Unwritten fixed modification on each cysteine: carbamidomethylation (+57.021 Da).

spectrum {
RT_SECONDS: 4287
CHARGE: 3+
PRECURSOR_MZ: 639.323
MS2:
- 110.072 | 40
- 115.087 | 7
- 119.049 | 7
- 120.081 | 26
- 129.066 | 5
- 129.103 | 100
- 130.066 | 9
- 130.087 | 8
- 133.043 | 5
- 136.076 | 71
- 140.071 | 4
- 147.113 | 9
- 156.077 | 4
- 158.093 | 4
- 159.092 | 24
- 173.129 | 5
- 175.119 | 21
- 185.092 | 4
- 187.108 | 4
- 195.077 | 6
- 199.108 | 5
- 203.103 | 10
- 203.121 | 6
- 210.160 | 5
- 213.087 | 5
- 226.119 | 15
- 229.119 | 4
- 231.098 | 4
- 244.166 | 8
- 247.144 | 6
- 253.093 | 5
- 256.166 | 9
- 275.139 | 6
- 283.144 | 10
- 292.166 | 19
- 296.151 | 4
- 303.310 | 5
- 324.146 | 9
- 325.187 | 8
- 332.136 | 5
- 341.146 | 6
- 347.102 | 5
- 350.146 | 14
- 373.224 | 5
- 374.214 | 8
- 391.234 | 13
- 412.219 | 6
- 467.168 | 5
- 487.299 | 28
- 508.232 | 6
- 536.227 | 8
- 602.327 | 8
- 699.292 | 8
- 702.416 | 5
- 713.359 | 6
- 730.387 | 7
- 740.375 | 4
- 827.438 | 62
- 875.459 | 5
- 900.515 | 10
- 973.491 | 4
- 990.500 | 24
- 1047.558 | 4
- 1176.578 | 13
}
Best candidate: YKVPDHWYPQDLQAR - 99%
Modifications: none; Theoretical neutral mass: 1914.9377 Da; Intensity explained: 57%; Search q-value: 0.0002; From protein: Glutathione S-transferase theta-1 (Gstt1, Q64471); Taxon: Mus musculus; Order not fixed by the main ion series: Y1-K2, P4-H6, Q13-A14
Peak assignments: immonium H 110.07 | immonium Y 136.08 | y1-NH3 158.09 | immonium W 159.09 | y1 175.12 | internal-PD-CO 185.09 | internal-PD 213.09 | internal-PQ 226.12 | internal-DL 229.12 | internal-DH 253.09 | b2-NH3 275.14 | b2 292.17 | internal-HW-CO 296.15 | internal-HW 324.15 | internal-PQD 341.15 | internal-PDH 350.15 | b3-H2O 373.22 | y3 374.21 | b3 391.23 | y4 487.30 | internal-PDHW 536.23 | y5 602.33 | internal-PDHWY 699.29 | y6-NH3 713.36 | y6 730.39 | b6 740.38 | y7 827.44 | y8 990.50 | y9 1176.58

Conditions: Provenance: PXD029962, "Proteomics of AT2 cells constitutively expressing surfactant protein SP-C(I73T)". The analysed material came from Mus musculus. The sample: strain: C57BL/6J; material: isolated lung alveolar type 2 cells; genotype: Sftpc I73T knock-in with Emc3 deletion in AT2 cells (I73T/CreERT;Emc3 flox/flox). The digest was prepared with trypsin. Instrument = Q Exactive HF; fragmentation = HCD.